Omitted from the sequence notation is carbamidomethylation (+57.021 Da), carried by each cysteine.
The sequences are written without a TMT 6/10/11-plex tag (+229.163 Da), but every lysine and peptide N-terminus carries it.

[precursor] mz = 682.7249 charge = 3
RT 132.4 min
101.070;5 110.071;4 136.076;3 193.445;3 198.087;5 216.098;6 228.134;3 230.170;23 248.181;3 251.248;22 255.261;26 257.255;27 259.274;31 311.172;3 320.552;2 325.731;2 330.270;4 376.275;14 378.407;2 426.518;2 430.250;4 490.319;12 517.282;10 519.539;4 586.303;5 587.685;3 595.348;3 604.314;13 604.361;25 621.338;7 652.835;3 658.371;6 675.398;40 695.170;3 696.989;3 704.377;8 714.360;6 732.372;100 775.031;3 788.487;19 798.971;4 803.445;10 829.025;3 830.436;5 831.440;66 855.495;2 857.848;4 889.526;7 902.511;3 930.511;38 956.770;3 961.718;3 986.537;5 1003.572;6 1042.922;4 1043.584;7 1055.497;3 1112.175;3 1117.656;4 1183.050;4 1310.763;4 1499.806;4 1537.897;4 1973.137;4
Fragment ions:
- immonium Q, 101.07
- internal-SQ-H2O, 198.09
- internal-SQ, 216.10
- internal-QV, 228.13
- whole tag, 230.17
- y1, 376.28
- b2, 430.25
- y2, 490.32
- b3, 517.28
- b4-H2O, 586.30
- b4, 604.31
- y3, 604.36
- y4-NH3, 658.37
- y4, 675.40
- a5, 704.38
- b5-H2O, 714.36
- b5, 732.37
- y5, 788.49
- a6, 803.45
- b6, 831.44
- y6, 889.53
- a7, 902.51
- b7, 930.51
- y7, 1003.57
- b8, 1043.58
Peptide call: AESSQVVLNTLANNK 0.99
Chemical formula: C82[13C]8H154N22[15N]2O29 | Bonds covered: 13 of 14 | Taxon: Mytilus galloprovincialis

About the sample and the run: Sample origin: Mytilus galloprovincialis. Experimental condition: run type: fraction series; material: gills; mixed conditions: control, solvent control (acetone) and TDCPP 10 µg/L at 7 and 28 days; extract: high pH reversed-phase peptide fraction; fraction: fraction 6. Protease used: trypsin. Measurements were performed with LTQ Orbitrap Elite as the instrument.